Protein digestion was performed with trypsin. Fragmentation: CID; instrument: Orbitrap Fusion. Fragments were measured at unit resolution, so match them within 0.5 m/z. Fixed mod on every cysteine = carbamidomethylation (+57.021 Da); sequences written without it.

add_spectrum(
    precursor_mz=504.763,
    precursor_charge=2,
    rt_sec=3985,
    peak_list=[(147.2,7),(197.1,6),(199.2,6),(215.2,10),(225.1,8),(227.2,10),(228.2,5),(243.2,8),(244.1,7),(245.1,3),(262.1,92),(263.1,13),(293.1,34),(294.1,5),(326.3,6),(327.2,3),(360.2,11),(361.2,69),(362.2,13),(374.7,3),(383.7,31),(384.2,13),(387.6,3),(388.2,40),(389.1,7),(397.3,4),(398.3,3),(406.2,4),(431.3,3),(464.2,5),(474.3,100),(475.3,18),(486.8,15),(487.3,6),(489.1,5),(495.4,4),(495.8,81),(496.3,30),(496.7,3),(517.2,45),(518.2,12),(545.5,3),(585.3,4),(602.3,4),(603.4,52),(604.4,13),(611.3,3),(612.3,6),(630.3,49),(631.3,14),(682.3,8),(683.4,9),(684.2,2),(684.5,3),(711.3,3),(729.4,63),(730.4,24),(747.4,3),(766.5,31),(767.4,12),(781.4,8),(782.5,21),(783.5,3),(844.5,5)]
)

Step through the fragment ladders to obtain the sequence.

With a charge of 2+, the precursor at m/z 504.763 amounts to 1007.511 Da as a neutral molecule.

y series | from C-terminus | start H2O + H+ (19.018):
y1 147.2: +128.2 = K/Q
y2 262.1: +114.9 = D
y3 361.2: +99.1 = V
y4 474.3: +113.1 = L/I
y5 603.4: +129.1 = E
y6 766.5: +163.1 = Y
From: last y ion; to: whole peptide (MH+); difference: 242.0 = possibly E + L/I, or K/Q + N

b series from the N-terminal end, starting value H+ (1.007):
b2 243.2: +242.2 = possibly E + L/I, or K/Q + N
b3 406.2: +163.0 = Y
b 747.4: +341.2 = a gap, left open
MH+ less water exceeds the last b ion by 243.1, corresponding to possibly D + K/Q, or E + N, or G + W, or R + S

What the steps support is <gap 242.2>YELVD(K/Q); they leave the rest open. L stands for leucine or isoleucine, which have the same mass.

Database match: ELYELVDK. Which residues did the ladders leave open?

Gap 242.2 -> EL (242.127)
The whole peptide comes to 1007.518 Da, against 1007.511 measured.

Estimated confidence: near certain, 99%
Peak assignments:
147.2	y1
262.1	y2
361.2	y3
474.3	y4
603.4	y5
766.5	y6
383.7	y6²⁺
243.2	b2
406.2	b3
747.4	b6
585.3	y5-H2O
225.1	b2-H2O
388.2	b3-H2O
630.3	b5-H2O
729.4	b6-H2O
844.5	b7-H2O
215.2	a2
495.8	precursor-H2O²⁺
362.2	y3 M+1
389.1	b3-H2O M+1
475.3	y4 M+1
604.4	y5 M+1
631.3	b5-H2O M+1
730.4	b6-H2O M+1
767.4	y6 M+1